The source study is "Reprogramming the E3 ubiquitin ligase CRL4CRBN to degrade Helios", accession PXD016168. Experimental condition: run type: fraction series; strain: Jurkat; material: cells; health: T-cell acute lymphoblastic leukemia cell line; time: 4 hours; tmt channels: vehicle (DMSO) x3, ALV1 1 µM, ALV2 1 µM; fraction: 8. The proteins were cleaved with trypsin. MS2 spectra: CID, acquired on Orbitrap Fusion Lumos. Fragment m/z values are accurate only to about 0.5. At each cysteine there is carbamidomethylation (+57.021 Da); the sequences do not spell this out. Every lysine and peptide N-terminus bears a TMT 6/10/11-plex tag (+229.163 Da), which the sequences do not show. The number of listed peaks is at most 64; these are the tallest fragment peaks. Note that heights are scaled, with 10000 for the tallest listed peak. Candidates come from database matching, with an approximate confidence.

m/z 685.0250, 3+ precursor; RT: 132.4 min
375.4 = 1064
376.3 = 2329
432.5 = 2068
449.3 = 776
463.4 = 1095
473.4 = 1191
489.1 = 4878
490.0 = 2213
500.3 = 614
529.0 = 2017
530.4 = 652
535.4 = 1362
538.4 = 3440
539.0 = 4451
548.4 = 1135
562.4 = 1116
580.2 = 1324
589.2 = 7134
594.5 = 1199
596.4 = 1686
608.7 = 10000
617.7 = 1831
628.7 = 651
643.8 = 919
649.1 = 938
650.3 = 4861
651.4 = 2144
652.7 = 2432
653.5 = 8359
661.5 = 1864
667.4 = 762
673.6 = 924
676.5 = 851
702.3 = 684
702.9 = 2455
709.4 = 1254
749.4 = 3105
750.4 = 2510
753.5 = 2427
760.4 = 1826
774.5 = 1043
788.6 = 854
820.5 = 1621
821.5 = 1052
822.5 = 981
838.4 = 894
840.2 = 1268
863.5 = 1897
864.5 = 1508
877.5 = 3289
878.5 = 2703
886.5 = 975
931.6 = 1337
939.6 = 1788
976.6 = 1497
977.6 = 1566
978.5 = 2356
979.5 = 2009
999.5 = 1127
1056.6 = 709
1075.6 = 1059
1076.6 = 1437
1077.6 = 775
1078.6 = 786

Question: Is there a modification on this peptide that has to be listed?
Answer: No, none.

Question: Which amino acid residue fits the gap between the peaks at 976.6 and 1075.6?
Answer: Taking the difference yields 99.0, in agreement with valine (V), residue mass 99.1.

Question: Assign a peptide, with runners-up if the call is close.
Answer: YNENLLVTGAVDCSLR 99%

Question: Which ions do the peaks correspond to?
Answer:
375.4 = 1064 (y3 or y6^2+)
376.3 = 2329 (n/a)
432.5 = 2068 (n/a)
449.3 = 776 (n/a)
463.4 = 1095 (n/a)
473.4 = 1191 (n/a)
489.1 = 4878 (n/a)
490.0 = 2213 (n/a)
500.3 = 614 (n/a)
529.0 = 2017 (n/a)
530.4 = 652 (y10-18^2+)
535.4 = 1362 (y4)
538.4 = 3440 (b7^2+)
539.0 = 4451 (n/a)
548.4 = 1135 (n/a)
562.4 = 1116 (n/a)
580.2 = 1324 (n/a)
589.2 = 7134 (b8^2+)
594.5 = 1199 (n/a)
596.4 = 1686 (n/a)
608.7 = 10000 (n/a)
617.7 = 1831 (n/a)
628.7 = 651 (n/a)
643.8 = 919 (n/a)
649.1 = 938 (n/a)
650.3 = 4861 (y5)
651.4 = 2144 (y5 13C)
652.7 = 2432 (y12^2+ or b10^2+)
653.5 = 8359 (n/a)
661.5 = 1864 (n/a)
667.4 = 762 (n/a)
673.6 = 924 (n/a)
676.5 = 851 (n/a)
702.3 = 684 (b11^2+)
702.9 = 2455 (n/a)
709.4 = 1254 (y13^2+)
749.4 = 3105 (y6)
750.4 = 2510 (n/a)
753.5 = 2427 (n/a)
760.4 = 1826 (n/a)
774.5 = 1043 (n/a)
788.6 = 854 (n/a)
820.5 = 1621 (y7)
821.5 = 1052 (y7 13C)
822.5 = 981 (n/a)
838.4 = 894 (n/a)
840.2 = 1268 (b13^2+)
863.5 = 1897 (b5)
864.5 = 1508 (n/a)
877.5 = 3289 (y8)
878.5 = 2703 (n/a)
886.5 = 975 (n/a)
931.6 = 1337 (n/a)
939.6 = 1788 (n/a)
976.6 = 1497 (b6)
977.6 = 1566 (n/a)
978.5 = 2356 (y9)
979.5 = 2009 (n/a)
999.5 = 1127 (n/a)
1056.6 = 709 (n/a)
1075.6 = 1059 (b7)
1076.6 = 1437 (n/a)
1077.6 = 775 (n/a)
1078.6 = 786 (n/a)